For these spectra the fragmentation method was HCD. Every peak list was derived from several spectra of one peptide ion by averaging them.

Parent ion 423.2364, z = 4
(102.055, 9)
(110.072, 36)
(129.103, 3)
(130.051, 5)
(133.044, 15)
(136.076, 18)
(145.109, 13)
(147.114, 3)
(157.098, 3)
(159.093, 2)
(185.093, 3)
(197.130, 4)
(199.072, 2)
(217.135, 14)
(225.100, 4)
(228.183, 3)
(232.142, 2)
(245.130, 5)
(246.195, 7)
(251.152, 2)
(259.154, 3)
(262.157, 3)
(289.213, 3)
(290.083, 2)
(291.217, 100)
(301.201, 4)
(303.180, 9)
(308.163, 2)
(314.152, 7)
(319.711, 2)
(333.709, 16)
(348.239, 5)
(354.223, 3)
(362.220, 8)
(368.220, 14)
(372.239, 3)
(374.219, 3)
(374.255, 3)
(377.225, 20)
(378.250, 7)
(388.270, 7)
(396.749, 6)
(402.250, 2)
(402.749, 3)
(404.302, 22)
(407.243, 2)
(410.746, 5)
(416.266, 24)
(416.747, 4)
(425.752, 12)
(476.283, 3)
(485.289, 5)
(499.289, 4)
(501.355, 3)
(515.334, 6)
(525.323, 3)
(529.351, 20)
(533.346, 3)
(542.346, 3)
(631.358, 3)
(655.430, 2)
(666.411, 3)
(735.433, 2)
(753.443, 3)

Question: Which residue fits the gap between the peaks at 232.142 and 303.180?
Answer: For a gap of 71.038, the match is alanine (A), with residue mass 71.037.

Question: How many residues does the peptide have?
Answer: The peptide is 12 residues long.

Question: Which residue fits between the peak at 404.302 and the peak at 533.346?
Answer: The match is glutamate (E): gap 129.044, residue mass 129.043.

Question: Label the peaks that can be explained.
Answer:
m/z 291.22: y1+
m/z 404.30: y2+
m/z 533.35: y3+
m/z 232.14: b1+
m/z 303.18: b2+
m/z 416.27: b3+
m/z 529.35: b4+
m/z 666.41: b5+
m/z 333.71: b5++
m/z 753.44: b6+
m/z 377.23: b6++
m/z 425.75: b7++
m/z 499.29: b8++
m/z 515.33: y3-H2O+
m/z 735.43: b6-H2O+
m/z 368.22: b6-H2O++
m/z 416.75: b7-H2O++
m/z 388.27: a3+
m/z 501.36: a4+
m/z 157.10: int SP-CO
m/z 185.09: int SP
m/z 217.14: int PF-CO
m/z 225.10: int HS
m/z 245.13: int PF
m/z 251.15: int LH
m/z 290.08: int C(cam)E
m/z 102.06: immonium E
m/z 110.07: immonium H
m/z 133.04: immonium C(cam)
m/z 145.11: whole tag

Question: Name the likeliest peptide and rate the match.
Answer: (itraq4)-SALLHSPFC(cam)EIK(itraq4)
Probability: 99%

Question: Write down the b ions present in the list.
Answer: b1, b2, b3, b4, b5, b6, b7 and b8.

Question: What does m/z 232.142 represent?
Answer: The ion b1+ accounts for m/z 232.142: the first residue (S), charge 1+.

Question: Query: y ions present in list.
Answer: y1, y2 and y3.